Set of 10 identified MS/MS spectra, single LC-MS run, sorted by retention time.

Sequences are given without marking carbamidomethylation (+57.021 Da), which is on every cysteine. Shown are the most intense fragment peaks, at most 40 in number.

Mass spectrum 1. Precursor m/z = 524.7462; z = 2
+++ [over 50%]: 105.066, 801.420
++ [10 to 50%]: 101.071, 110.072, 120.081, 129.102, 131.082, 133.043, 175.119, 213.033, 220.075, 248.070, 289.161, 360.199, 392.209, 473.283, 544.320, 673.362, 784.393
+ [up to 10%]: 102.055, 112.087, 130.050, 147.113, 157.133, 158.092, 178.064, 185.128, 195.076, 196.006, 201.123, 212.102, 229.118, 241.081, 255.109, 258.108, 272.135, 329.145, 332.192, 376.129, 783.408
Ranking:
1. SCQEALANR, probability 0.99
Precursor mass error: +1.1 ppm | Intensity explained: 61%
Fragment ions:
* 175.119 = y1
* 289.161 = y2
* 360.199 = y3
* 473.283 = y4
* 544.320 = y5
* 673.362 = y6
* 801.420 = y7
* 248.070 = b2
* 376.129 = b3
* 158.092 = y1-NH3
* 272.135 = y2-NH3
* 783.408 = y7-H2O
* 784.393 = y7-NH3
* 392.209 = y7-H2O^2+
* 220.075 = a2
* 157.133 = internal AL-CO
* 185.128 = internal AL
* 258.108 = internal QE
* 329.145 = internal QEA
* 101.071 = imm(Q)
* 102.055 = imm(E)
* 112.087 = imm(R-NH3)
* 133.043 = imm(C(cam))

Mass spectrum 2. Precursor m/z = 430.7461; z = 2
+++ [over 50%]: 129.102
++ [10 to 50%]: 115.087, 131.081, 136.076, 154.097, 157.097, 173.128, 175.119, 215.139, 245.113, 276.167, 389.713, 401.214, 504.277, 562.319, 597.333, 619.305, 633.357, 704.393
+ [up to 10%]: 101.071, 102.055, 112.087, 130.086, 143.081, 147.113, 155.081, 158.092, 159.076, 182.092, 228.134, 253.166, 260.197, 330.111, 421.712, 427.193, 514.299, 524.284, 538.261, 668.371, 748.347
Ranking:
1. GVAAGSGTLK, probability 0.99
Precursor mass error: +1.5 ppm | Intensity explained: 50%
Fragment ions:
* 147.113 = y1
* 260.197 = y2
* 562.319 = y6
* 633.357 = y7
* 704.393 = y8
* 157.097 = b2
* 228.134 = b3
* 130.086 = y1-NH3
* 129.102 = a2
* 115.087 = internal AA-CO
* 131.081 = internal GT-CO
* 143.081 = internal AA
* 159.076 = internal GT
* 215.139 = internal TL

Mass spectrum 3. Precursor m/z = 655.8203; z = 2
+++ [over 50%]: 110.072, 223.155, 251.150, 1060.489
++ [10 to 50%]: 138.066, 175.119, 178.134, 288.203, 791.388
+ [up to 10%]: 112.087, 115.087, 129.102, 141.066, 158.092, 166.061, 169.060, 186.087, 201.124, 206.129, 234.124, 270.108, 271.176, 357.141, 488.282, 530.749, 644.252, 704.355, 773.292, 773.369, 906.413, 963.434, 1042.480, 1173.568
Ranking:
1. HLPGDSSEAEIR, probability 0.99
Precursor mass error: -0.1 ppm | Intensity explained: 85%
Fragment ions:
* 175.119 = y1
* 288.203 = y2
* 488.282 = y4
* 704.355 = y6
* 791.388 = y7
* 906.413 = y8
* 963.434 = y9
* 1060.489 = y10
* 530.749 = y10^2+
* 1173.568 = y11
* 251.150 = b2
* 158.092 = y1-NH3
* 271.176 = y2-NH3
* 773.369 = y7-H2O
* 1042.480 = y10-H2O
* 223.155 = a2
* 270.108 = internal PGD
* 357.141 = internal PGDS
* 110.072 = imm(H)
* 112.087 = imm(R-NH3)

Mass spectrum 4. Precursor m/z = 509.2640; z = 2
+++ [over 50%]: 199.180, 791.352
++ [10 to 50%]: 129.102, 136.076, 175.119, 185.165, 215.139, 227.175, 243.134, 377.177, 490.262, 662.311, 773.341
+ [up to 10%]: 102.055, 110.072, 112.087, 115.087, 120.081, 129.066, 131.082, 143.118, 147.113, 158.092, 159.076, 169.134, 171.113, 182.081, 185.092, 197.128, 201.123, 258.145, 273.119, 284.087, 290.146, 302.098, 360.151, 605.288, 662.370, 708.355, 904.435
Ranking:
1. LIEGDLSDR, probability 0.99
Precursor mass error: -0.4 ppm | Intensity explained: 78%
Fragment ions:
* 175.119 = y1
* 290.146 = y2
* 377.177 = y3
* 490.262 = y4
* 605.288 = y5
* 662.311 = y6
* 791.352 = y7
* 904.435 = y8
* 227.175 = b2
* 158.092 = y1-NH3
* 273.119 = y2-NH3
* 360.151 = y3-NH3
* 773.341 = y7-H2O
* 199.180 = a2
* 201.123 = internal LS
* 215.139 = internal IE-CO
* 243.134 = internal IE
* 284.087 = internal EGD-H2O
* 302.098 = internal EGD
* 102.055 = imm(E)
* 112.087 = imm(R-NH3)

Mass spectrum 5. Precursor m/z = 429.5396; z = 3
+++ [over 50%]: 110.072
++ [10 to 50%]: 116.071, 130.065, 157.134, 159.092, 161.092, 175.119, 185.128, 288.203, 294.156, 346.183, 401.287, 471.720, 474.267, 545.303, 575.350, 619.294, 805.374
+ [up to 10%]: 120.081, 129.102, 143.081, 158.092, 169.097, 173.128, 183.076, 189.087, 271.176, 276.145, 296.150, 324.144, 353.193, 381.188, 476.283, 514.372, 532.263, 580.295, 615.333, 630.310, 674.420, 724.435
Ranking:
1. TSGVHWSWGNR, probability 0.99
Precursor mass error: +1.4 ppm | Intensity explained: 58%
Fragment ions:
* 175.119 = y1
* 346.183 = y3
* 532.263 = y4
* 619.294 = y5
* 805.374 = y6
* 471.720 = y7^2+
* 189.087 = b2
* 158.092 = y1-NH3
* 161.092 = a2
* 294.156 = internal GVH
* 296.150 = internal HW-CO
* 324.144 = internal HW
* 381.188 = internal SGVH
* 110.072 = imm(H)
* 159.092 = imm(W)

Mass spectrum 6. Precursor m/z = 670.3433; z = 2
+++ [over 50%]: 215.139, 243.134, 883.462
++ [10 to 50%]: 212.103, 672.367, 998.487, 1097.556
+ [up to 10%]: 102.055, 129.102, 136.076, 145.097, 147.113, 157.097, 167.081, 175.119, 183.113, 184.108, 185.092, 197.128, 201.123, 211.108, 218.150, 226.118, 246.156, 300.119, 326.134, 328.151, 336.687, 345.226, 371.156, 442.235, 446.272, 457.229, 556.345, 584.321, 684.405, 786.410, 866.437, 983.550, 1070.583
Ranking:
1. LEVDPNPETVAR, probability 0.90
Precursor mass error: -4.4 ppm | Intensity explained: 81%
Fragment ions:
* 175.119 = y1
* 246.156 = y2
* 345.226 = y3
* 446.272 = y4
* 672.367 = y6
* 336.687 = y6^2+
* 786.410 = y7
* 883.462 = y8
* 442.235 = y8^2+
* 998.487 = y9
* 1097.556 = y10
* 243.134 = b2
* 457.229 = b4
* 866.437 = y8-NH3
* 215.139 = a2
* 183.113 = internal TV-H2O
* 184.108 = internal PN-CO
* 201.123 = internal TV
* 212.103 = internal PN
* 328.151 = internal PET
* 102.055 = imm(E)
Another precursor seems to contribute: TAPSDALQGPALAK (2+, m/z 670.37): y1 147.113, y2 218.150, y6 556.345, y7 684.405, y10 983.550, y11 1070.583

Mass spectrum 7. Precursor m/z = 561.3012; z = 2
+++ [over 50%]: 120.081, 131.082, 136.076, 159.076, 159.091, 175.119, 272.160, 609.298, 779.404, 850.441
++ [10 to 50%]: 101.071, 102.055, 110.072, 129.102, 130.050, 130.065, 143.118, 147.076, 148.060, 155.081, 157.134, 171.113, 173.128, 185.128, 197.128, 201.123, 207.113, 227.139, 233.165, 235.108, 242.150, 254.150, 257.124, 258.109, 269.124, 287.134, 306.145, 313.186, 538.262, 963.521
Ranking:
1. SALAGLAAYER, probability 0.99
Precursor mass error: +0.2 ppm | Intensity explained: 66%
Fragment ions:
* 175.119 = y1
* 538.262 = y4
* 609.298 = y5
* 779.404 = y7
* 850.441 = y8
* 963.521 = y9
* 159.076 = b2
* 272.160 = b3
* 287.134 = y2-NH3
* 254.150 = b3-H2O
* 131.082 = a2
* 143.118 = internal GL-CO
* 157.134 = internal AL-CO
* 171.113 = internal GL
* 185.128 = internal AL
* 207.113 = internal AY-CO
* 235.108 = internal AY
* 242.150 = internal LAG
* 306.145 = internal AAY
* 313.186 = internal ALAG
* 102.055 = imm(E)
* 136.076 = imm(Y)

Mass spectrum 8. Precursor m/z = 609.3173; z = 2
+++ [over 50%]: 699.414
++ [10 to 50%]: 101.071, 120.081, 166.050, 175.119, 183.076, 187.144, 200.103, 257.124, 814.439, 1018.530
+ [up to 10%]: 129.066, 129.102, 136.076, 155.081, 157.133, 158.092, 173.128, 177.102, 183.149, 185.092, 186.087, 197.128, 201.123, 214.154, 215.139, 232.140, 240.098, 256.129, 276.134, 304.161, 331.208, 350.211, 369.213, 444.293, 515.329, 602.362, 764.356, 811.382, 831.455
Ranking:
1. AQGFDPSAIVGR, probability 0.99
Precursor mass error: +0.0 ppm | Intensity explained: 75%
Fragment ions:
* 175.119 = y1
* 232.140 = y2
* 331.208 = y3
* 444.293 = y4
* 515.329 = y5
* 602.362 = y6
* 699.414 = y7
* 350.211 = y7^2+
* 814.439 = y8
* 1018.530 = y10
* 200.103 = b2
* 257.124 = b3
* 158.092 = y1-NH3
* 183.076 = b2-NH3
* 240.098 = b3-NH3
* 185.092 = internal PS
* 186.087 = internal QG
* 256.129 = internal PSA
* 369.213 = internal PSAI
* 101.071 = imm(Q)
* 120.081 = imm(F)

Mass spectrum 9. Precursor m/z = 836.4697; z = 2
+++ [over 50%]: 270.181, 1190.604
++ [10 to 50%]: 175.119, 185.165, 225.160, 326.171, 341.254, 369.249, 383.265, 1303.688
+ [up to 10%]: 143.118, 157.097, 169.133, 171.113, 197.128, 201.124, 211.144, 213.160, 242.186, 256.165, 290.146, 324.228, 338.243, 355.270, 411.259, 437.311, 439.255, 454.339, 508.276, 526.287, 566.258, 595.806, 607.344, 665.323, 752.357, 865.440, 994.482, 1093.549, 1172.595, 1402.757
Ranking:
1. VGLVIPVEISVFEDR, probability 0.99
Precursor mass error: +0.3 ppm | Intensity explained: 90%
Fragment ions:
* 175.119 = y1
* 290.146 = y2
* 566.258 = y4
* 665.323 = y5
* 752.357 = y6
* 865.440 = y7
* 994.482 = y8
* 1093.549 = y9
* 1190.604 = y10
* 595.806 = y10^2+
* 1303.688 = y11
* 1402.757 = y12
* 157.097 = b2
* 270.181 = b3
* 369.249 = b4
* 1172.595 = y10-H2O
* 242.186 = a3
* 341.254 = a4
* 143.118 = internal GL-CO
* 169.133 = internal PV-CO
* 171.113 = internal GL
* 185.165 = internal LV-CO
* 197.128 = internal PV
* 201.124 = internal IS
* 211.144 = internal IP
* 213.160 = internal LV
* 326.171 = internal PVE
* 383.265 = internal GLVI
* 439.255 = internal IPVE
* 526.287 = internal PVEIS

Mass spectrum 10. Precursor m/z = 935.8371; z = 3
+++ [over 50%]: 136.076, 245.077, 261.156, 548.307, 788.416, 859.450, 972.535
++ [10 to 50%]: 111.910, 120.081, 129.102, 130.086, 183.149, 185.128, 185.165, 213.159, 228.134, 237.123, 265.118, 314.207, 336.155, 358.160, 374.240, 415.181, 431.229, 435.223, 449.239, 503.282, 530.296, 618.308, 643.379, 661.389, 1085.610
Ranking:
1. IVTYALVAGGTGPIDEYLLAGLDEINK, probability 0.90
Precursor mass error: +1.7 ppm | Intensity explained: 93%
Fragment ions:
* 261.156 = y2
* 374.240 = y3
* 503.282 = y4
* 618.308 = y5
* 788.416 = y7
* 859.450 = y8
* 972.535 = y9
* 1085.610 = y10
* 213.159 = b2
* 314.207 = b3
* 548.307 = b5
* 661.389 = b6
* 129.102 = y1-H2O
* 130.086 = y1-NH3
* 530.296 = b5-H2O
* 643.379 = b6-H2O
* 185.165 = a2
* 185.128 = internal AL
* 228.134 = internal IN
* 237.123 = internal TY-CO
* 245.077 = internal DE
* 265.118 = internal TY
* 336.155 = internal TYA
* 358.160 = internal IDE
* 415.181 = internal GLDE
* 435.223 = internal VTYA
* 449.239 = internal TYAL
* 136.076 = imm(Y)

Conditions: Sample species: Synechococcus elongatus PCC 7942 = FACHB-805. Experimental condition: strain: PCC 7942; material: isolated thylakoid membranes; genotype: wild type; medium: BG11; treatment: growth light (40 µmol photons m-2 s-1); time: 14 days. Protein digestion was performed with trypsin. The mass spectrometer was Q Exactive.